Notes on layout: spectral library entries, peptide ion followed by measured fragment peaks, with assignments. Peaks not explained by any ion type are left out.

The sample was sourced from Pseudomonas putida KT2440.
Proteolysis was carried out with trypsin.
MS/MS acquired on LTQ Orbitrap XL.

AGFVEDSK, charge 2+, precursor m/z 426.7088
72.081 8 imm. V
84.081 2 imm. K-NH3
101.071 9 a2
120.081 100 imm. F
129.066 18 b2
129.102 9 y1-H2O
147.113 6 y1
219.148 18 int FV-CO
234.144 25 y2
247.144 6 int FV
276.132 8 b3
349.173 11 y3
460.203 4 y4-H2O
478.215 27 y4
577.280 36 y5
724.347 10 y6
781.369 16 y7
Conf.: secure, 99%